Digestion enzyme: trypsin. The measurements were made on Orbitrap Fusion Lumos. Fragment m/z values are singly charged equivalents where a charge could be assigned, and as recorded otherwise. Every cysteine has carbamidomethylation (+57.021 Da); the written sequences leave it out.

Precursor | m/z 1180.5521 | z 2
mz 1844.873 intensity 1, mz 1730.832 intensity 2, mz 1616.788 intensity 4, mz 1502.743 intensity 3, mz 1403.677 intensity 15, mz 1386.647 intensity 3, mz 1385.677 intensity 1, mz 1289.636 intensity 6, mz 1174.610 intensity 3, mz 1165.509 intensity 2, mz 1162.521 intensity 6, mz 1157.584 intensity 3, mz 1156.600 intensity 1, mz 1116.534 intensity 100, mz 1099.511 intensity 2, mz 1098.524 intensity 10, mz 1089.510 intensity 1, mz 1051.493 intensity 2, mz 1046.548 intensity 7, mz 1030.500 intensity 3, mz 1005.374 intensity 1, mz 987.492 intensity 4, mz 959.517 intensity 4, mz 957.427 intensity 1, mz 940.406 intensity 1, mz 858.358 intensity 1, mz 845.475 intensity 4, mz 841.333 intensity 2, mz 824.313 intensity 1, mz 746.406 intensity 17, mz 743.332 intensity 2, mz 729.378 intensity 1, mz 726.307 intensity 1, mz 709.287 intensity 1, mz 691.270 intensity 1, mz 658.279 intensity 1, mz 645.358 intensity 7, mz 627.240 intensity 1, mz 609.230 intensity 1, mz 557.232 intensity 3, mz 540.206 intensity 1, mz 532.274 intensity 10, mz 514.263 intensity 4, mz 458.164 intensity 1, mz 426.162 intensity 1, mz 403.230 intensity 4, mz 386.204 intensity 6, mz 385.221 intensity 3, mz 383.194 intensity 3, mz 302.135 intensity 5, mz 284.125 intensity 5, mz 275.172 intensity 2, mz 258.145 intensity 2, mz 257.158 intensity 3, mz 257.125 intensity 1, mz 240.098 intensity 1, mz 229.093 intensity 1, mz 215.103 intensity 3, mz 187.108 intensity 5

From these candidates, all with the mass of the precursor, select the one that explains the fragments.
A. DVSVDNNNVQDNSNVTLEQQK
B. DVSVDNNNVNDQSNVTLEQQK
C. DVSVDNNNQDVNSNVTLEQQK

B
Matched ions (b and y): 17 for A, 19 for B and 15 for C.

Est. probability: 99%
Marked peaks: y2 +QK = 275.172 | y3 +Q = 403.230 | y4 +E = 532.274 | y5 +L = 645.358 | y6 +T = 746.406 | y7 +V = 845.475 | y8 +N = 959.517 | y9 +S = 1046.548 | y10 +Q = 1174.610 | y11 +D = 1289.636 | y12 +N = 1403.677 | y13 +V = 1502.743 | y14 +N = 1616.788 | y15 +N = 1730.832 | y16 +N = 1844.873 | b2 +DV = 215.103 | b3 +S = 302.135 | b8 = 858.358 | b9 +V = 957.427 | y2-NH3 = 258.145 | y3-H2O = 385.221 | y3-NH3 = 386.204 | y4-H2O = 514.263 | y6-NH3 = 729.378 | y10-H2O = 1156.600 | y10-NH3 = 1157.584 | y12-H2O = 1385.677 | y12-NH3 = 1386.647 | b3-H2O = 284.125 | b4-H2O = 383.194 | b7-H2O = 726.307 | b8-NH3 = 841.333 | b9-NH3 = 940.406 | a2 = 187.108 | int. NN = 229.093 | int. QQ = 257.125 | int. DNNN = 458.164